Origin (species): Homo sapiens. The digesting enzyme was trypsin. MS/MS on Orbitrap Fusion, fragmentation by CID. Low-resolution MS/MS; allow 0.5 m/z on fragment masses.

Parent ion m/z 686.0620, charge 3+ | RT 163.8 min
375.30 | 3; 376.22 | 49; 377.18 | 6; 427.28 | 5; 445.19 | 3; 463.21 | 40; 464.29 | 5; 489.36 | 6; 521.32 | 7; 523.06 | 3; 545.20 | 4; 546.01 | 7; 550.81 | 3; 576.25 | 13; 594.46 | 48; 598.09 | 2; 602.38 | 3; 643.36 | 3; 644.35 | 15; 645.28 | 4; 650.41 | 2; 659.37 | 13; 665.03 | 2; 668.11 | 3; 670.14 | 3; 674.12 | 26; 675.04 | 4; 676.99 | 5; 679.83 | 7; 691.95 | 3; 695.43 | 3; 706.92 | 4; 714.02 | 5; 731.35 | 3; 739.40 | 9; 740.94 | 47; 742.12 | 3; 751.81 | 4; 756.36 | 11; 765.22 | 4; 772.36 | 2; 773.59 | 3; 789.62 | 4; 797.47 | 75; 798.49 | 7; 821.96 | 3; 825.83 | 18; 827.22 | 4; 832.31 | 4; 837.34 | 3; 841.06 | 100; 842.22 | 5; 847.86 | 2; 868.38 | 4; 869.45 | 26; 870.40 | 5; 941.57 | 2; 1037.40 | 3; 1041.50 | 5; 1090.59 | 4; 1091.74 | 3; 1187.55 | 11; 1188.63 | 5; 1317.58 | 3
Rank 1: [TMT6plex]-LTTVPTQAFEYLSK[TMT6plex]
How sure: secure, 99%
Lower-ranked matches: none close
Mods: a TMT 6/10/11-plex tag on the N-terminus and a TMT 6/10/11-plex tag on K14
Elemental formula: C90[13C]8H156N18[15N]2O27
Mass error: -0.8 ppm
Explained intensity: 67%
Bonds covered: 8 of 13
Protein: Leucine-rich repeat-containing protein 4B (LRRC4B, Q9NT99)
Location: 146-159
Measured neutral mass: 2055.164 Da
Stretches of unproven order: L1-T3, P5-A8
Peak identities:
375.30 | 3 ?; 376.22 | 49 y1; 377.18 | 6 y1 M+1; 427.28 | 5 ?; 445.19 | 3 y2-H2O; 463.21 | 40 y2; 464.29 | 5 y2 M+1; 489.36 | 6 ?; 521.32 | 7 b8^2; 523.06 | 3 ?; 545.20 | 4 b3; 546.01 | 7 ?; 550.81 | 3 ?; 576.25 | 13 y3; 594.46 | 48 b9^2; 598.09 | 2 ?; 602.38 | 3 ?; 643.36 | 3 ?; 644.35 | 15 b4; 645.28 | 4 b4 M+1; 650.41 | 2 ?; 659.37 | 13 b10^2; 665.03 | 2 ?; 668.11 | 3 ?; 670.14 | 3 ?; 674.12 | 26 ?; 675.04 | 4 ?; 676.99 | 5 ?; 679.83 | 7 ?; 691.95 | 3 ?; 695.43 | 3 ?; 706.92 | 4 y10^2; 714.02 | 5 ?; 731.35 | 3 ?; 739.40 | 9 y4; 740.94 | 47 b11^2; 742.12 | 3 ?; 751.81 | 4 ?; 756.36 | 11 y11^2; 765.22 | 4 ?; 772.36 | 2 ?; 773.59 | 3 ?; 789.62 | 4 ?; 797.47 | 75 b12^2; 798.49 | 7 ?; 821.96 | 3 ?; 825.83 | 18 ?; 827.22 | 4 ?; 832.31 | 4 ?; 837.34 | 3 ?; 841.06 | 100 b13^2; 842.22 | 5 ?; 847.86 | 2 ?; 868.38 | 4 y5; 869.45 | 26 ?; 870.40 | 5 ?; 941.57 | 2 ?; 1037.40 | 3 ?; 1041.50 | 5 b8; 1090.59 | 4 ?; 1091.74 | 3 ?; 1187.55 | 11 ?; 1188.63 | 5 ?; 1317.58 | 3 b10